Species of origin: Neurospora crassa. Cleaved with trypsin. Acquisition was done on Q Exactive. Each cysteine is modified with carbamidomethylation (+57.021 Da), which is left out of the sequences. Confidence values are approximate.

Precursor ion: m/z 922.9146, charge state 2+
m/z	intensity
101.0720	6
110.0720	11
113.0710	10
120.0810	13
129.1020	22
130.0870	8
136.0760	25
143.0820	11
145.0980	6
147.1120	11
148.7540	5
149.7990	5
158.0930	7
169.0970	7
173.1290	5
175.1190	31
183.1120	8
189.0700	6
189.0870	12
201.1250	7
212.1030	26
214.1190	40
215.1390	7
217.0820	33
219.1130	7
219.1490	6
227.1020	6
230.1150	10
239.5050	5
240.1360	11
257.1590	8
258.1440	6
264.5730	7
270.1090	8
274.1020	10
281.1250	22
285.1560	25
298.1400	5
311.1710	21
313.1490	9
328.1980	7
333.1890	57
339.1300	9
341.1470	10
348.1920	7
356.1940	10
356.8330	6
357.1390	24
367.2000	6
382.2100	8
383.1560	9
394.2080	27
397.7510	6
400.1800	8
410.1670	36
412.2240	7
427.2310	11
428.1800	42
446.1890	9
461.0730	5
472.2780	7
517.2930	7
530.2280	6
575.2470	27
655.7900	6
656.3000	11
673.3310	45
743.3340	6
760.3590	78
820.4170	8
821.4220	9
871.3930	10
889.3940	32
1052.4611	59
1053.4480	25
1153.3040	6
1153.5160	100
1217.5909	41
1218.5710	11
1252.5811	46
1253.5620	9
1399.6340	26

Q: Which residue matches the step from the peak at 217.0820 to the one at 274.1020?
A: The step is 57.0200; glycine (G) has residue mass 57.0215 and matches it.

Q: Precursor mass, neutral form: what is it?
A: 1843.815 Da, which is the difference m/z − 1.00728 multiplied by 2.

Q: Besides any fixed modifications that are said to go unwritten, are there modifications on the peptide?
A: The answer is no.

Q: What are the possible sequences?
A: SEGTAFVTYESPQDASR (confidence 0.99)

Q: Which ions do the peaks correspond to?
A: y_10+ = 1153.5160; y_7+ = 760.3590; y_9+ = 1052.4611; y_3+ = 333.1890; y_11+ = 1252.5811; y_6+ = 673.3310; b_5-H2O+ = 428.1800; b_2+ = 217.0820; y_8+ = 889.3940; y_1+ = 175.1190; b_6-H2O+ = 575.2470; GTA-H2O internal = 212.1030; y_12+ = 1399.6340; imm(Y) = 136.0760; b_4-H2O+ = 357.1390; imm(F) = 120.0810; a_2+ = 189.0870; y_6-NH3+ = 656.3000; b_3+ = 274.1020; y_8-H2O+ = 871.3930; PQD internal = 341.1470; GTA internal = 230.1150; SPQ internal = 313.1490; b_5+ = 446.1890; VT-H2O internal = 183.1120; FVT internal = 348.1920; AF internal = 219.1130; y_1-NH3+ = 158.0930; VT internal = 201.1250; y_7-NH3+ = 743.3340; imm(Q) = 101.0720; VT-CO internal = 173.1290